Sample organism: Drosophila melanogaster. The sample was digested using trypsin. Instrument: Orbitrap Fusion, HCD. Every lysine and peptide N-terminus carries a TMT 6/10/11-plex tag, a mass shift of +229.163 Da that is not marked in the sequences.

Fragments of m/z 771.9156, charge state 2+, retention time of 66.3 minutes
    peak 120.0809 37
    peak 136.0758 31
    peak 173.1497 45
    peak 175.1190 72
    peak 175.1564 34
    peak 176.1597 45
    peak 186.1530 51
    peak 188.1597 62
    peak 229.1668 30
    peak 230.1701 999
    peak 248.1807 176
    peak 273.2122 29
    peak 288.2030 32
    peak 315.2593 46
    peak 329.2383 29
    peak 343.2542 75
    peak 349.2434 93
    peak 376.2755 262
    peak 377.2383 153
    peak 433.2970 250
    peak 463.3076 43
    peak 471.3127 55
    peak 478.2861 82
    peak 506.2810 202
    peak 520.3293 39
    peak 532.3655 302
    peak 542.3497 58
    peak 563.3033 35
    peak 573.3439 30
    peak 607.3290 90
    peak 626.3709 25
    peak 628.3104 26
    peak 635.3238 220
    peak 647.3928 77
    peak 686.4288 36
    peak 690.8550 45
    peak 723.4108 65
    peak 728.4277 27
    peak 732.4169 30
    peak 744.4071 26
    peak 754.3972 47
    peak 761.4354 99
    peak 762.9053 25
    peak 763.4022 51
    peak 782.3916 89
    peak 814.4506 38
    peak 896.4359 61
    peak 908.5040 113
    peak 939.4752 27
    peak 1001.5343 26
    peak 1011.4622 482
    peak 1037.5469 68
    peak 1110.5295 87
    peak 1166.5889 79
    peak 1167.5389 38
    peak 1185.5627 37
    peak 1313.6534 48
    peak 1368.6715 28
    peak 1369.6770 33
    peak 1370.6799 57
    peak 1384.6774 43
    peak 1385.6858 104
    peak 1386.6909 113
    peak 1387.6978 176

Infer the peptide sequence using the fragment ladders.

With a charge of 2+, the precursor at m/z 771.9156 amounts to 1541.817 Da as a neutral molecule.

The y ions, taken from the C-terminus, build up from water plus a proton (19.018):
y1 376.2755: +357.2577 = K(+229.16)
y2 433.2970: +57.0215 = G
y3 532.3655: +99.0685 = V
y4 647.3928: +115.0273 = D
y5 761.4354: +114.0426 = N
y6 908.5040: +147.0686 = F
y7 1037.5469: +129.0429 = E
y8 1166.5889: +129.0420 = E
Step from the final y ion to the whole peptide (MH+): 376.24 = F with the terminal +229.16

b series, read from the N-terminus, beginning at a proton (1.007):
b1 377.2383: +376.2310 = F with the terminal +229.16
b2 506.2810: +129.0427 = E
b3 635.3238: +129.0428 = E
b4 782.3916: +147.0678 = F
b5 896.4359: +114.0443 = N
b6 1011.4622: +115.0263 = D
b7 1110.5295: +99.0673 = V
MH+ - H2O - last b ion: 414.28 = maybe G + K(+229.16); order not shown

The spectrum is assigned to FEEFNDVGK, calculated mass 1541.813 Da.

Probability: 99%
Identified fragments: 230.1701 is cleaved tag; 1011.4622 is b6; 532.3655 is y3; 376.2755 is y1; 433.2970 is y2; 635.3238 is b3; 506.2810 is b2; 377.2383 is b1; 908.5040 is y6; 761.4354 is y5; 349.2434 is a1; 607.3290 is a3; 782.3916 is b4; 1110.5295 is b7; 478.2861 is a2; 1166.5889 is y8; 647.3928 is y4; 1037.5469 is y7; 896.4359 is b5; 763.4022 is parent-NH3^2; 754.3972 is a4; 120.0809 is immonium F; 744.4071 is y5-NH3; 762.9053 is parent-H2O^2